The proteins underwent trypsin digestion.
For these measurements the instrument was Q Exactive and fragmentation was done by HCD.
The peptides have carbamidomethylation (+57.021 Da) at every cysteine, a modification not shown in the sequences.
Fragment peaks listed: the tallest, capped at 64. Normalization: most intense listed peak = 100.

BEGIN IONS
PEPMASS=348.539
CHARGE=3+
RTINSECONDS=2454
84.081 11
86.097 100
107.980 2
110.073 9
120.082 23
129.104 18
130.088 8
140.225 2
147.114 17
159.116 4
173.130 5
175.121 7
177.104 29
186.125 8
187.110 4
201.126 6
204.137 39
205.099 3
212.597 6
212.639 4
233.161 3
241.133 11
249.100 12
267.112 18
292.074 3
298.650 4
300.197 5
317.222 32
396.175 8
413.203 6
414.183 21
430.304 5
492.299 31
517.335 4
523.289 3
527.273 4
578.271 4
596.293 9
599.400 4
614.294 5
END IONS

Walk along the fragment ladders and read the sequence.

Charge 3+ and m/z 348.539 put the neutral mass of the precursor at 1042.595 Da.

y series, read from the C-terminus, starting from water plus a proton (19.018):
y1 147.114: +128.096 = K
y2 204.137: +57.023 = G
y3 317.222: +113.085 = L/I
y4 430.304: +113.082 = L/I
y5 517.335: +87.031 = S
Remaining mass between the last y ion and MH+: 526.27 = an open gap

With a proton (1.007) as the starting point, the b ladder from the N-terminus reads:
b2 267.112: +266.105 = maybe E + H; order not shown
b3 414.183: +147.071 = F
b4 527.273: +113.090 = L/I
b5 614.294: +87.021 = S

Combined: <gap 266.105>FLSLLGK. These steps give only the mass of each gap. L stands for leucine or isoleucine, which have the same mass.

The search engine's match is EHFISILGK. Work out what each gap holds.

Gap 266.105 -> EH (266.102)
Peptide mass: 1042.581 Da (calculated).

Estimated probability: 99%
Identified fragments:
84.081	immonium K-NH3
86.097	immonium L/I
110.073	immonium H
120.082	immonium F
129.104	y1-H2O
130.088	y1-NH3
147.114	y1
159.116	y3^2+
173.130	int IS-CO
186.125	y2-H2O
187.110	y2-NH3
201.126	int IS
204.137	y2
249.100	b2-H2O
267.112	b2
298.650	b5-H2O^2+
300.197	y3-NH3
317.222	y3
396.175	b3-H2O
414.183	b3
430.304	y4
517.335	y5
527.273	b4
596.293	b5-H2O
614.294	b5